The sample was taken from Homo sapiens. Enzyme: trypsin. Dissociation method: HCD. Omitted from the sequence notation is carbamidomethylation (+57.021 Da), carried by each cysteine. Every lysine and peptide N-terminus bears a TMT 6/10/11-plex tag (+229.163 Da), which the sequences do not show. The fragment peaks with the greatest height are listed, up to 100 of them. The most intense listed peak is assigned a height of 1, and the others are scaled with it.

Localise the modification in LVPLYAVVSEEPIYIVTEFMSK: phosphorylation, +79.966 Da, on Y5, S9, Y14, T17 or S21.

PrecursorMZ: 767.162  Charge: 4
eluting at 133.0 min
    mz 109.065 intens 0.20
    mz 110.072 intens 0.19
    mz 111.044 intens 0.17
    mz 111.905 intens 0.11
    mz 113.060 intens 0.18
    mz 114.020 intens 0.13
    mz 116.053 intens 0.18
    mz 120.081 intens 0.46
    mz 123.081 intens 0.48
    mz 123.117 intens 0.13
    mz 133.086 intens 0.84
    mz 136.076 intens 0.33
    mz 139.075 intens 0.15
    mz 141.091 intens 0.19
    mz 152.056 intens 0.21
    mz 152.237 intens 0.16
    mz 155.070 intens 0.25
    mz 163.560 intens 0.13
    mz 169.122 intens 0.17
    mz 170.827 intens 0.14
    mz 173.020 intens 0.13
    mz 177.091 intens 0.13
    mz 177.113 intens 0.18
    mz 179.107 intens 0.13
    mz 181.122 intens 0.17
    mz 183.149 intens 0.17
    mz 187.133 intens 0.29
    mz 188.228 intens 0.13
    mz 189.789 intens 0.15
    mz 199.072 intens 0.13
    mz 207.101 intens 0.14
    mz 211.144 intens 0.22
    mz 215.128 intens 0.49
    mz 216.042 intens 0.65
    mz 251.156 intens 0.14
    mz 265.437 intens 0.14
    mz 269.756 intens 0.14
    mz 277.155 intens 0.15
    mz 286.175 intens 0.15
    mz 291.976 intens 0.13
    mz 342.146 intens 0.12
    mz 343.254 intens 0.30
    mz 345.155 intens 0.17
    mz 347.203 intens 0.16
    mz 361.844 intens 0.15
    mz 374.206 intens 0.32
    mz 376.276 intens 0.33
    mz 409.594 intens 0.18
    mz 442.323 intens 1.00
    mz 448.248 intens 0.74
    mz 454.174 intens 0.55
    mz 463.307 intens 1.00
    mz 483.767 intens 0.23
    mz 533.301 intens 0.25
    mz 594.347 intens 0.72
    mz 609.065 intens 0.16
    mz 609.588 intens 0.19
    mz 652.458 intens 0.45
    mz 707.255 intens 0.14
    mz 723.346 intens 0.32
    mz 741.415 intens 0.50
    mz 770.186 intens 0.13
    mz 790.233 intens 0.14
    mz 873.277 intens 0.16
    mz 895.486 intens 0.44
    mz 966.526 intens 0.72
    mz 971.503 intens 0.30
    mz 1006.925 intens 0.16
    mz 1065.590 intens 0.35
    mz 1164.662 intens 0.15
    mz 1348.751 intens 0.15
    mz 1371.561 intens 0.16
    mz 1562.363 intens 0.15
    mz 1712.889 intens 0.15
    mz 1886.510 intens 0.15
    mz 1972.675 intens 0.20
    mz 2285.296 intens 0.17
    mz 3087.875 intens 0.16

Modification site Y5, peptide LVPLY(+79.97)AVVSEEPIYIVTEFMSK. Compatible with b5 at 895.486, b6 at 966.526 and b7 at 1065.590: Y5. Not compatible: S9. It is Y5, and not Y14, that fits b5 at 895.486, b6 at 966.526 and b7 at 1065.590. Ion evidence (b5 at 895.486, b6 at 966.526 and b7 at 1065.590) fits Y5, not T17.

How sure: very strong
Peak labels: y1 = 376.276; y2 = 463.307; y3 = 594.347; y4 = 741.415; y6 = 971.503; b1 = 343.254; b2 = 442.323; b4 = 652.458; b5 = 895.486; b6 = 966.526; b7 = 1065.590; b8 = 1164.662; internal VVS = 286.175; internal PIY = 374.206; internal PLY(+79.97) = 454.174; internal PLY(+79.97)AVV = 723.346; immonium F = 120.081; immonium Y = 136.076; immonium Y(ph) = 216.042